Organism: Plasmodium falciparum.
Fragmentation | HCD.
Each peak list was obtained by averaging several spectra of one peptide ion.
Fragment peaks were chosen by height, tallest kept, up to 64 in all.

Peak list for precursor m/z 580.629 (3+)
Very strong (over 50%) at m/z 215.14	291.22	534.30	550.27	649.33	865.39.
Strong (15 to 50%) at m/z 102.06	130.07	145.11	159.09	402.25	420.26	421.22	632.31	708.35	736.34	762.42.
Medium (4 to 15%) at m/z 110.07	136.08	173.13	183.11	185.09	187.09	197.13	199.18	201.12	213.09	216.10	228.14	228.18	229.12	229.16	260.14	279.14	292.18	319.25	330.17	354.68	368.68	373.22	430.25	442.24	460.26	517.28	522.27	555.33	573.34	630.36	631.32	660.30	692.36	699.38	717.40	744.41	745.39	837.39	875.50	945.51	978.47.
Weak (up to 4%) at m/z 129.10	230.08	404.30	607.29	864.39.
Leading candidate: [iTRAQ4plex]-FEEWEILDNEK[iTRAQ4plex]
Certainty: almost certain, 99%
Modified residues: an iTRAQ 4-plex tag on the N-terminus and an iTRAQ 4-plex tag on K11
Chemical formula: C74[13C]6H118N16[15N]2O25
Calculated mass: 1738.8658 Da
Matched intensity: 71%
Fragment ions:
mz,ion
865.39,b5
291.22,y1
550.27,b3
649.33,y4
534.30,y3
736.34,b4
762.42,y5
420.26,y2
402.25,y2-H2O
145.11,whole tag
421.22,b2
159.09,Imm-W
632.31,y4-NH3
708.35,a4
102.06,Imm-E
292.18,b1
517.28,y3-NH3
978.47,b6
201.12,int. LD-CO
229.12,int. LD
837.39,a5
745.39,y5-NH3
522.27,a3
875.50,y6
631.32,y4-H2O
744.41,y5-H2O
230.08,int. DN